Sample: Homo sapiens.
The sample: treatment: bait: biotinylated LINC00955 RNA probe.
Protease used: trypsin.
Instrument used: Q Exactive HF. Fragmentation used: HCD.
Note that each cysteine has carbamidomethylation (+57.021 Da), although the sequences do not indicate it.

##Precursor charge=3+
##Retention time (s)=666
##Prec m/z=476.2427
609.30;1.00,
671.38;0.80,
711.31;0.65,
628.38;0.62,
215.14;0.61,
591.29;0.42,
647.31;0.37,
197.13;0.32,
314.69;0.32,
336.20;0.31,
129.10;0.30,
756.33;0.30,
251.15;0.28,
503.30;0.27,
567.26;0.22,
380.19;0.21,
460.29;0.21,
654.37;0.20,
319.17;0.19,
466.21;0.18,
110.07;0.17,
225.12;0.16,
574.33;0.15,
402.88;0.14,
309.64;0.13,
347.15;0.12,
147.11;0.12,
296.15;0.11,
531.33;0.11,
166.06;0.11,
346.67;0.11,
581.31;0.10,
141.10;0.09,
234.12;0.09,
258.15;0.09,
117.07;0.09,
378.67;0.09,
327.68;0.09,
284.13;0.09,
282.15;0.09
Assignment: IHEATGM(ox)PAGK(carb)QK (fairly high, 90%)
Elemental formula: C59H99N19O20S | Calculated mass: 1425.7034 Da | Precursor mass error: +2.0 ppm | From protein: Splicing factor 3A subunit 1 (SF3A1, Q15459) | Protein's organism: Homo sapiens | Precursor neutral mass: 1425.706 Da | Residues the ladder does not order: I1-H2, A4-G6, G10-Q12
Fragment assignments: {"147.11": "y1", "503.30": "y4", "574.33": "y5", "671.38": "y6", "336.20": "y6++", "251.15": "b2", "380.19": "b3", "609.30": "b6", "756.33": "b7", "378.67": "b7++", "129.10": "y1-H2O", "258.15": "y2-NH3", "327.68": "y6-NH3++", "591.29": "b6-H2O", "296.15": "b6-H2O++", "581.31": "a6", "110.07": "immonium H"}